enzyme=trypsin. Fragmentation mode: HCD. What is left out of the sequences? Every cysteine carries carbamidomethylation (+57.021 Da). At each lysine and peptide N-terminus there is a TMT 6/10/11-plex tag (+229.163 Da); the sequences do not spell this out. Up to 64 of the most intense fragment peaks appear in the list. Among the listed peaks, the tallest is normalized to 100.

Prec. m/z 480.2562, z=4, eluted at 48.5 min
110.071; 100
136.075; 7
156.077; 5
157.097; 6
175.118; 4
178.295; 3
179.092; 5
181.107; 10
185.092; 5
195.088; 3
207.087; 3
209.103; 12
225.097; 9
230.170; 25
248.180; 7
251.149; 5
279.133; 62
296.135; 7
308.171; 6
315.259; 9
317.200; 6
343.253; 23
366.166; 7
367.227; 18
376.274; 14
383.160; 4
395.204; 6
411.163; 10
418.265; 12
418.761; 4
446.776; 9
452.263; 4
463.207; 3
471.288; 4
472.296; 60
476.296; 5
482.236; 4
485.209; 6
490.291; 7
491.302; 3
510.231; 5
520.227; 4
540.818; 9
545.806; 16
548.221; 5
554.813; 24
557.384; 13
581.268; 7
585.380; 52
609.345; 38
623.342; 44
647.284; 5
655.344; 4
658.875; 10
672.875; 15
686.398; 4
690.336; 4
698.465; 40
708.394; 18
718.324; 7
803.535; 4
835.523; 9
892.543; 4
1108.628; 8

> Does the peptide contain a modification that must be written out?
No modification to report.

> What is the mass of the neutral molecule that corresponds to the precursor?
In daltons, 1916.996, from (m/z − 1.00728) × 4.

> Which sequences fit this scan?
IEILHGSEHVAHSPY - high

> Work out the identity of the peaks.
110.071 -> immonium H, 279.133 -> y2, 472.296 -> b2, 585.380 -> b3, 623.342 -> b9 2+, 698.465 -> b4, 230.170 -> cleaved tag, 554.813 -> b8 2+, 343.253 -> b1, 708.394 -> b11 2+, 545.806 -> b8-H2O 2+, 672.875 -> b10 2+, 557.384 -> a3, 209.103 -> internal-AH, 418.265 -> b5 2+, 181.107 -> internal-AH-CO, 411.163 -> internal-HGSE, 315.259 -> a1, 835.523 -> b5, 446.776 -> b6 2+, 225.097 -> internal-HS, 1108.628 -> b8, 366.166 -> y3, 136.075 -> immonium Y, 296.135 -> internal-AHS, 490.291 -> b7 2+, 157.097 -> internal-SP-CO, 485.209 -> y4-H2O, 308.171 -> internal-LHG, 395.204 -> internal-LHGS, 185.092 -> internal-SP, 251.149 -> internal-LH, 892.543 -> b6, 207.087 -> internal-HS-H2O, 195.088 -> internal-HG

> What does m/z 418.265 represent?
m/z 418.265 corresponds to b5 2+, i.e. the first 5 residues (IEILH), charge 2+.

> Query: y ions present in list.
y2 and y3.

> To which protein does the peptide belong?
Protein O-glucosyltransferase 3 (Poglut3, G5E897, Mus musculus), residues 111 to 125.

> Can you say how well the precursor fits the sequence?
We calculate m/z 480.2560, so the error is +0.5 ppm.